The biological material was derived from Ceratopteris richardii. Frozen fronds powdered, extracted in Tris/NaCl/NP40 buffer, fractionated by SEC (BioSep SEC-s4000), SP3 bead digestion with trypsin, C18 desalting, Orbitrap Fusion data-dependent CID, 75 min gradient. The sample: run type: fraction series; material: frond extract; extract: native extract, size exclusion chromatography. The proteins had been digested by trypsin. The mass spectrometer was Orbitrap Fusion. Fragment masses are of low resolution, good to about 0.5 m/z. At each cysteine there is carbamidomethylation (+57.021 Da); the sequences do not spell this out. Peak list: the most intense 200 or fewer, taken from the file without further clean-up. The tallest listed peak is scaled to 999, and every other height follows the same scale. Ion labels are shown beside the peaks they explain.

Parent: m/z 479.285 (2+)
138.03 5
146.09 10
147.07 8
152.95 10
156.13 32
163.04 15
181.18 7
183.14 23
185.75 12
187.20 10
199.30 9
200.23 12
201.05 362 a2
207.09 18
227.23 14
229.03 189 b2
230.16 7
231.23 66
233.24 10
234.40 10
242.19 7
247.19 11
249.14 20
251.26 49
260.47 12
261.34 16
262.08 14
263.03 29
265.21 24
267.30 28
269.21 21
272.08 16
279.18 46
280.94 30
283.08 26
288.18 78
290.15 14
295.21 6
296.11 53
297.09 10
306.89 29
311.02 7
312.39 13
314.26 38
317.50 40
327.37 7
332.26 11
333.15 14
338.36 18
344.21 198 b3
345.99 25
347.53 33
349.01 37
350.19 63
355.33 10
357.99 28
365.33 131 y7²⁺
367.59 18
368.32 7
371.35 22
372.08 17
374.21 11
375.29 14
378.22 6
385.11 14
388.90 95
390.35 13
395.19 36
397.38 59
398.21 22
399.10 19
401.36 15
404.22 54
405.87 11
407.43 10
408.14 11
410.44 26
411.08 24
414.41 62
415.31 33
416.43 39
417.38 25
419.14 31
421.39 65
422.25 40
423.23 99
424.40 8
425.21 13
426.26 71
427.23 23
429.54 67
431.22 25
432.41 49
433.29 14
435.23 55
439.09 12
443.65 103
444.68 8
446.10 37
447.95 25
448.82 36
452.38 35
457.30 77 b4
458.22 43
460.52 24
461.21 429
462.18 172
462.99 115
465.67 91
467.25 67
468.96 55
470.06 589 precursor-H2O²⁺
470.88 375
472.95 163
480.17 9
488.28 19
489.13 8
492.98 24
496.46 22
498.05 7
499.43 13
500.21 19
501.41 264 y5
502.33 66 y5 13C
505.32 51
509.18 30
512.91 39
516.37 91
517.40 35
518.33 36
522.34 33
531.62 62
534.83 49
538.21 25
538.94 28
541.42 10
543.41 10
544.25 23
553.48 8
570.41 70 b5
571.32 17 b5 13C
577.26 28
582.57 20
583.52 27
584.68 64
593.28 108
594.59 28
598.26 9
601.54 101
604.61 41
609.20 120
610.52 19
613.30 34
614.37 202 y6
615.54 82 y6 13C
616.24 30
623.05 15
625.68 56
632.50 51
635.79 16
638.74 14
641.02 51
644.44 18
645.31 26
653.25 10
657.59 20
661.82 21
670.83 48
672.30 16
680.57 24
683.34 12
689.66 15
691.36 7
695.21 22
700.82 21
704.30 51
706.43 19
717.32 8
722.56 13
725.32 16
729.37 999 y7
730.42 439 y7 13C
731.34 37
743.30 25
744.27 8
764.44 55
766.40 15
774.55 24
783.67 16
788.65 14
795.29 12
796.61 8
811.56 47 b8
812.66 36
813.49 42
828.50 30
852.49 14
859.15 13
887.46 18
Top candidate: DLDIIAGLK
Reliability: 99%
Modified residues: none
Molecular formula: C43H76N10O14
Calculated mass: 956.5542 Da
Share of listed intensity explained: 37%
Bond coverage: 5 of 8
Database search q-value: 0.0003
Protein: Alpha-1,4 glucan phosphorylase (KP509_25G072500, A0A8T2RSE4)
Taxon: Ceratopteris richardii
Neutral mass: 956.555 Da